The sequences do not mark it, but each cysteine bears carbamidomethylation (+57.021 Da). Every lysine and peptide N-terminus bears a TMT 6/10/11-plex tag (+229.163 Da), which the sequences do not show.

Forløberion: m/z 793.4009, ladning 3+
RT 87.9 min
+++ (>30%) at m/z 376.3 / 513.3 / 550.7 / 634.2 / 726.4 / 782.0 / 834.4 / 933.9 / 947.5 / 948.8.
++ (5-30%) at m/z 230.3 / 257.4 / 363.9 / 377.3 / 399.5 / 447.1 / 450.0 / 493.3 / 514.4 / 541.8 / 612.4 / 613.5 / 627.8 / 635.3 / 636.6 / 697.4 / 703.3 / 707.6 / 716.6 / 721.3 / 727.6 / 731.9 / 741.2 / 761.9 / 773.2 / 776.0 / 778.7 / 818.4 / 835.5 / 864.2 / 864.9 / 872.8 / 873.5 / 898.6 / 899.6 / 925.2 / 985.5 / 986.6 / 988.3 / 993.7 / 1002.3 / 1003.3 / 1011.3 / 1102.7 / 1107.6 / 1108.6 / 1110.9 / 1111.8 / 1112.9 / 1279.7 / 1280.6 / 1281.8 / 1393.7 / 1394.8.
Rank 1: GTMDSLLCGDNSTANVHK 0.99
Modifications: only the fixed ones
Chemical formula: C92[13C]8H166N26[15N]2O34S2
Mass error: +1.6 ppm
Matched intensity: 70%
Backbone bonds with an ion: 12 of 17
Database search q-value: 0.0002
Source protein: Methyltransferase type 11 domain-containing protein (PAPYR_6439, A0ABQ8UF84)
Location: 114-131
Explained peaks: 376.3 [y1 +K]; 513.3 [y2 +H]; 257.4 [y2++]; 612.4 [y3 +V]; 726.4 [y4 +N]; 363.9 [y4++]; 898.6 [y6 +TA]; 450.0 [y6++]; 985.5 [y7 +S]; 493.3 [y7++]; 550.7 [y8++ +N]; 636.6 [y10++ +GD]; 716.6 [y11++ +C]; 773.2 [y12++ +L]; 872.8 [y14++ +SL]; 634.2 [b4]; 721.3 [b5 +S]; 834.4 [b6 +L]; 947.5 [b7 +L]; 1107.6 [b8 +C]; 1279.7 [b10 +GD]; 1393.7 [b11 +N]; 697.4 [b11++]; 741.2 [b12++ +S]; 933.9 [b16++]; 1002.3 [b17++ +H]; 707.6 [y11-H2O++]; 864.2 [y14-H2O++]; 703.3 [b5-H2O]; 731.9 [b12-H2O++]; 399.5 [y5++ or y9-H2O+++]; 377.3 [y1 iso1]; 514.4 [y2 iso1]; 613.5 [y3 iso1]; 635.3 [b4 iso1]; 835.5 [b6 iso1]; 899.6 [y6 iso1]; 986.6 [y7 iso1]; 1108.6 [b8 iso1]; 1280.6 [b10 iso1]; 1394.8 [b11 iso1]

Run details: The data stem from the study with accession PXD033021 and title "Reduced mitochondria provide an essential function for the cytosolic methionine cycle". The origin of the sample is Paratrimastix pyriformis. Recorded for this sample: material: cells; tmt channels: differential centrifugation subcellular fractions (LOPIT). enzyme=trypsin. Fragmentation was carried out by CID, with Orbitrap Fusion as the instrument. MS2 resolution: low (0.5 m/z tolerance).